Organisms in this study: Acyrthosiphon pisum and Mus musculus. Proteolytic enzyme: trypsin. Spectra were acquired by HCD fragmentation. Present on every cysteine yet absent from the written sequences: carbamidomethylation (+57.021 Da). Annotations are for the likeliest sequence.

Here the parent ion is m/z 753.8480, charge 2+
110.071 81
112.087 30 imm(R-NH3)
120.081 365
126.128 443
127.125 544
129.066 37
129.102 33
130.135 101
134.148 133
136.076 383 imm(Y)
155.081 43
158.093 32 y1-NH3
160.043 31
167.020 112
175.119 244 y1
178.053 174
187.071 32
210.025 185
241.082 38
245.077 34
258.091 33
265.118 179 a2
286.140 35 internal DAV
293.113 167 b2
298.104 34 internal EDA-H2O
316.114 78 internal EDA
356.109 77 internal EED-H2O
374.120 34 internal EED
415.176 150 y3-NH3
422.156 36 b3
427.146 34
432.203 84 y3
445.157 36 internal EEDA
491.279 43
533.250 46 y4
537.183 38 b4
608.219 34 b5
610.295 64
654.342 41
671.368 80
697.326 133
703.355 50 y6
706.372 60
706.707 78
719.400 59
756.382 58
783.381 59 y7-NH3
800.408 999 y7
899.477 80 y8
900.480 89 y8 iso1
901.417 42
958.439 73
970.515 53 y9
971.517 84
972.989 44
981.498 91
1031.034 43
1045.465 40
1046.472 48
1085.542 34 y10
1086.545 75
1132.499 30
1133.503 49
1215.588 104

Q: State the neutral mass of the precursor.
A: 1505.681 Da, which is the difference m/z − 1.00728 multiplied by 2.

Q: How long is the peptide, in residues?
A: Peptide length = 13 residues.

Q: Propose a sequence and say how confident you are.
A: YEEDAVPGLTPCR
Probability correct: 0.99

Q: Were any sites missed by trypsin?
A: It has none.

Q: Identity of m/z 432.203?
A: The ion y3 accounts for m/z 432.203: the last 3 residues (PCR), charge 1+.

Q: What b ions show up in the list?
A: b2, b3, b4 and b5.

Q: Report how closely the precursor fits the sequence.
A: By calculation the m/z is 753.8483, which means an error of -0.4 ppm.